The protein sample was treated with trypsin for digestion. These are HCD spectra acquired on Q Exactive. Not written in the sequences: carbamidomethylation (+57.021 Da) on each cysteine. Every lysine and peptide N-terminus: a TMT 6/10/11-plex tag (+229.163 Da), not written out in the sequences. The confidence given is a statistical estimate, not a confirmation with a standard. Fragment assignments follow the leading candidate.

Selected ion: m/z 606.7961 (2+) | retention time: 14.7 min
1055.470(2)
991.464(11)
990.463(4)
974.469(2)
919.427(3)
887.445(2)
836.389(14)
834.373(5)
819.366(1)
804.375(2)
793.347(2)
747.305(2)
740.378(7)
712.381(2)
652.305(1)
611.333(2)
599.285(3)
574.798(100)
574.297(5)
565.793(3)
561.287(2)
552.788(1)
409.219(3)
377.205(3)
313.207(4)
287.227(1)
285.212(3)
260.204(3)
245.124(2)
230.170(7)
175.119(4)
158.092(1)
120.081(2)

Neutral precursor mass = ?
Computed: 1211.578 Da. Method: (m/z − 1.00728) × 2.

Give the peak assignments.
175.119 y1, 409.219 y3, 652.305 y5, 836.389 y7, 377.205 b1, 561.287 b3, 804.375 b5, 158.092 y1-NH3, 245.124 y2-NH3, 819.366 y7-NH3, 611.333 b4-CH4SO, 740.378 b5-CH4SO, 887.445 b6-CH4SO, 574.798 prec-CH4SO++, 120.081 F immonium, 230.170 cleaved tag

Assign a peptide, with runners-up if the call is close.
1. M(+15.99)PSNEFSR (0.99)

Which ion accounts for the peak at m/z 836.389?
Peak at m/z 836.389, assigned y7: the last 7 residues (PSNEFSR), charge 1+.

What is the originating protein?
Proliferating cellular nuclear antigen 1 (PCNA, Q9M7Q7), residues 139 to 146.